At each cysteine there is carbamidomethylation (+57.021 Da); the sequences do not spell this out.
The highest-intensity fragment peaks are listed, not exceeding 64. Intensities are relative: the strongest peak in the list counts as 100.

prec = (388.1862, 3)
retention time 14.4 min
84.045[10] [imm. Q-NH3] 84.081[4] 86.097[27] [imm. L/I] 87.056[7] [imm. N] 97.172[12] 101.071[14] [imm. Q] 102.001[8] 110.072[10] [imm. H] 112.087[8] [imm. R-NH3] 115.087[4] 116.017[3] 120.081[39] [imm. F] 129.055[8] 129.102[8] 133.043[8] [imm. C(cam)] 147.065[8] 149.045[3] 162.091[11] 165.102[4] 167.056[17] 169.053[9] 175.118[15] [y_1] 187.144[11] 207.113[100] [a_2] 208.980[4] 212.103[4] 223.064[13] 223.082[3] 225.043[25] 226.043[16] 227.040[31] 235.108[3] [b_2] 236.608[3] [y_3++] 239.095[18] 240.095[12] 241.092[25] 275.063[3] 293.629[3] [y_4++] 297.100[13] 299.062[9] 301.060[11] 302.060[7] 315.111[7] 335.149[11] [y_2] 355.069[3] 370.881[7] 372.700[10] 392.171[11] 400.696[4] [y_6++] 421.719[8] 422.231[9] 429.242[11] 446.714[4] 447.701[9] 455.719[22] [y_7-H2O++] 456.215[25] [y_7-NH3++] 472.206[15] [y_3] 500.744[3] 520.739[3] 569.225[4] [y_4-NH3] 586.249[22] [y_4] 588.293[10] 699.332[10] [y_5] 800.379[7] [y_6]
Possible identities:
1) SFQTLNHCR, probability 99%
Precursor mass error: +1.6 ppm; Taxon: Homo sapiens; Order not shown by the fragments: S1-F2

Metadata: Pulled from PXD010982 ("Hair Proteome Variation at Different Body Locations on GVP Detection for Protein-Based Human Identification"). Sampled organism(s): Homo sapiens. Single hairs solubilised by ultrasonication in DTT/ammonium bicarbonate/sodium dodecanoate, alkylated, detergent removed by ethyl acetate extraction, spin-filter concentrated, trypsin digested; nano-LC C18 107-min gradient, Q Exactive Plus, positive mode, data-dependent top-10 HCD. The sample: material: hair. Protease used: trypsin. Note that fragmentation was by HCD.